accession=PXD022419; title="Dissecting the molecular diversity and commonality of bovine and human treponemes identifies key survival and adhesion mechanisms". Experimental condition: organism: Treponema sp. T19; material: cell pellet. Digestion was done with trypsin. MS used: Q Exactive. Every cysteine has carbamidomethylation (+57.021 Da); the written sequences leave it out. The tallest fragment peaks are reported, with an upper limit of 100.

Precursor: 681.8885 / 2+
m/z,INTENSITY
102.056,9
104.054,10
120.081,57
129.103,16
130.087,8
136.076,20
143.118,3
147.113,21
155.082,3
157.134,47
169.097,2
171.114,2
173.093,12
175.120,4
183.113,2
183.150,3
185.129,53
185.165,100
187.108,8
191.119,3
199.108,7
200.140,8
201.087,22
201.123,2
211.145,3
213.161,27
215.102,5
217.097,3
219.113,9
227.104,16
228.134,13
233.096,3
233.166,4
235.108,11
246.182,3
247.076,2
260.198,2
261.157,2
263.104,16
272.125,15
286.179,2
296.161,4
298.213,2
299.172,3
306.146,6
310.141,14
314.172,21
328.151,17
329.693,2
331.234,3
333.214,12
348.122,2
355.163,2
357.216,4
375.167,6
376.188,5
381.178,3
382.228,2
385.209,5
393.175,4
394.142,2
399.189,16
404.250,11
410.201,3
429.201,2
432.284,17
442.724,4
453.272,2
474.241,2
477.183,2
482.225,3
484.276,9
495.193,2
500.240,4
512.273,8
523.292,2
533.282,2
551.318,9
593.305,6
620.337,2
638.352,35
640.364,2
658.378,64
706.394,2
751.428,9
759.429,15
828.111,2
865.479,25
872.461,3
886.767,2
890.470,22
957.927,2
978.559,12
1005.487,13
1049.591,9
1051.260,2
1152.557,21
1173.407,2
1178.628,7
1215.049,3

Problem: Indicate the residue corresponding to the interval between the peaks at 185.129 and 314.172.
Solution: The gap is 129.043, which matches glutamate (E), residue mass 129.043.

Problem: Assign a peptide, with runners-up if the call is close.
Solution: LAEALNISFASVK (99%)

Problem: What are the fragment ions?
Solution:
m/z 120.08: imm F
m/z 185.13: b2
m/z 157.13: a2
m/z 638.35: y6
m/z 865.48: y8
m/z 314.17: b3
m/z 147.11: y1
m/z 129.10: y1-H2O
m/z 272.13: internal AEA
m/z 333.21: y3
m/z 978.56: y9
m/z 404.25: y4
m/z 102.06: imm E
m/z 751.43: y7
m/z 551.32: y5
m/z 1049.59: y10
m/z 130.09: y1-NH3
m/z 306.15: internal SFA
m/z 385.21: b4
m/z 393.18: internal SFAS
m/z 357.22: a4
m/z 296.16: b3-H2O
m/z 299.17: internal ALN
m/z 246.18: y2
m/z 620.34: y6-H2O
m/z 286.18: a3
Looks chimeric with: VIFDMTPETALK/2 at m/z 682.86, with b2 213.16, y2 260.20, y3 331.23, y4 432.28, y6 658.38, y7 759.43, y8 890.47, y9 1005.49, y10 1152.56